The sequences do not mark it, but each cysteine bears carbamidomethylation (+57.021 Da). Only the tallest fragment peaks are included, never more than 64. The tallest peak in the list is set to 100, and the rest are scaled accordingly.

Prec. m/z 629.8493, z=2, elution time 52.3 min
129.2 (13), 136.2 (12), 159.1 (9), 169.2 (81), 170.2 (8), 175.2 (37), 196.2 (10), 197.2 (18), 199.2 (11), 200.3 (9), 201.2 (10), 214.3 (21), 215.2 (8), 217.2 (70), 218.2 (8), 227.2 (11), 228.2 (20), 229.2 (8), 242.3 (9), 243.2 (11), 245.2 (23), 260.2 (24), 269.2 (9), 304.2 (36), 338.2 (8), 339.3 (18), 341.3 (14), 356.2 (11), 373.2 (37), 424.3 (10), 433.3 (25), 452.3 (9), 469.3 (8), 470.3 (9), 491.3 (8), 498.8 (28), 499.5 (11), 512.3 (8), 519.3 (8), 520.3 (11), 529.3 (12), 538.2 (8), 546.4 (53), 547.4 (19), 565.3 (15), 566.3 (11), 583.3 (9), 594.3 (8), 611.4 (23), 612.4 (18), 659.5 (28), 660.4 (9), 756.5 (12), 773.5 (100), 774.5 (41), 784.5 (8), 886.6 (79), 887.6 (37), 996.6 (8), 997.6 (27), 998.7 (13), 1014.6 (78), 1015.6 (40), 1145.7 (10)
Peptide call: LMQINIIEER, 0.99
PTMs: none
Formula: C54H95N15O17S
Calculated monoisotopic mass: 1257.6751 Da
Error: +7.1 ppm
Intensity explained: 61%
Source protein: C2 domain-containing protein (Tb07.28B13.500, Q57WH0)
Order not fixed by the main ion series: none
Peak labels:
y1	175.2
a2	217.2
b2-H2O	227.2
b2	245.2
y2	304.2
b3-NH3	356.2
b3	373.2
y3	433.3
b4-NH3	469.3
y4-NH3	529.3
y4	546.4
y4 isotope	547.4
b5-NH3	583.3
y5	659.5
y5 isotope	660.4
y6-NH3	756.5
y6	773.5
y6 isotope	774.5
y7	886.6
y7 isotope	887.6
y8-H2O	996.6
y8-NH3	997.6
y8-NH3 isotope	998.7
y8	1014.6
y8 isotope	1015.6
y9	1145.7

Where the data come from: Source organism: Trypanosoma brucei. Sample details: strain: procyclic form 29-13; material: mitochondrial extract; extract: streptavidin pulldown of biotinylated proteins; genotype: RESC8-TurboID, RESC14 RNAi. Cleavage enzyme: trypsin. Instrument: Orbitrap Fusion Lumos; fragmentation: HCD. Fragment m/z values are accurate only to about 0.5.